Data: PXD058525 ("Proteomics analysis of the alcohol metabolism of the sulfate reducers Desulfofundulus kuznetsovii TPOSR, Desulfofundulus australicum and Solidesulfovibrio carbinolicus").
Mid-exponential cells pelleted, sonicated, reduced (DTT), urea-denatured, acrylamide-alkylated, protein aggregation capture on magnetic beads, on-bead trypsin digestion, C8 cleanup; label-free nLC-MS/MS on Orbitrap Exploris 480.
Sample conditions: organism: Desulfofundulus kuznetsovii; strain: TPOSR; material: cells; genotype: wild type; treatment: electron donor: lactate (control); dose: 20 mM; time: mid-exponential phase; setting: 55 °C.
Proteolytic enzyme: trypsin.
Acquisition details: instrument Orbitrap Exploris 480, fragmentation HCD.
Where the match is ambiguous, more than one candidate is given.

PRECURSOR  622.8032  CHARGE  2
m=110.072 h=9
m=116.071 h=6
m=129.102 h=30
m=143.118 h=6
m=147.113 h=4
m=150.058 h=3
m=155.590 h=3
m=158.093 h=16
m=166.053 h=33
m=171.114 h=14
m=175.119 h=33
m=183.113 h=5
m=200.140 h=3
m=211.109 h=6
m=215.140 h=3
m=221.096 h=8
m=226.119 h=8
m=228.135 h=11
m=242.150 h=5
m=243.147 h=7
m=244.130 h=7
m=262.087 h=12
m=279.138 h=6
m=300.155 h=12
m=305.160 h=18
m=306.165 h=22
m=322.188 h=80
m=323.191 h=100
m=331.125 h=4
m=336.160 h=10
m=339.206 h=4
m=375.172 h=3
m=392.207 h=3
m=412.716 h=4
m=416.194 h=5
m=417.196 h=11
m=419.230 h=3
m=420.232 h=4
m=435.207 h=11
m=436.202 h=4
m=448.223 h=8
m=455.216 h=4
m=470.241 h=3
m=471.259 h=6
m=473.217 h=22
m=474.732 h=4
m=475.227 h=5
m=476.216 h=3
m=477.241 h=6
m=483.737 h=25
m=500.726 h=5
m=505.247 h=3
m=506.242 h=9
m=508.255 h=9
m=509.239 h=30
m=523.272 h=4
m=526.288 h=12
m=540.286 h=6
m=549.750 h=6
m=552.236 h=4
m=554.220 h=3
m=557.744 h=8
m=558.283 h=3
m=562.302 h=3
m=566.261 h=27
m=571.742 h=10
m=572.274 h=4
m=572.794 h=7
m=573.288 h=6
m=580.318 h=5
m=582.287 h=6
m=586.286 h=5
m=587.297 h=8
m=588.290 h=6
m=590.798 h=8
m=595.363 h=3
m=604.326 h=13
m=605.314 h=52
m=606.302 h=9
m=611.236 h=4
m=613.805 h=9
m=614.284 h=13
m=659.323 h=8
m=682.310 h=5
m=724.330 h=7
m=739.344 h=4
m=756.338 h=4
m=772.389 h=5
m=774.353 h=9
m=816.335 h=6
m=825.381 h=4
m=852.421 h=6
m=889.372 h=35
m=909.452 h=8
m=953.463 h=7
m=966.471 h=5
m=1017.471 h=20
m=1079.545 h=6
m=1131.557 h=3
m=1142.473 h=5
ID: LNKDDSVHGIM(ox) (confidence 99%)
Molecular formula: C51H85N15O19S
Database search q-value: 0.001
Precursor neutral mass: 1243.592 Da
Specificity: one end was not made by the enzyme
Order not fixed by the main ion series: S6-V7
Ions assigned: 110.072 -> H immonium; 166.053 -> y1; 200.140 -> a2; 211.109 -> b2-NH3; 215.140 -> y2-CH4SO; 228.135 -> b2; 279.138 -> y2; 336.160 -> y3; 339.206 -> b3-NH3; 471.259 -> b4; 473.217 -> y4; 474.732 -> b9-H2O(2+); 475.227 -> b9-NH3(2+); 477.241 -> y9-CH4SO(2+); 483.737 -> b9(2+); 500.726 -> y9-NH3(2+); 509.239 -> y9(2+); 540.286 -> b10(2+); 557.744 -> y10-NH3(2+); 566.261 -> y10(2+); 586.286 -> b5; 613.805 -> precursor-H2O(2+); 614.284 -> precursor-NH3(2+); 659.323 -> y6; 756.338 -> y7-H2O; 772.389 -> b7; 774.353 -> y7; 825.381 -> y8-CH4SO; 889.372 -> y8; 909.452 -> b8; 966.471 -> b9; 1017.471 -> y9; 1079.545 -> b10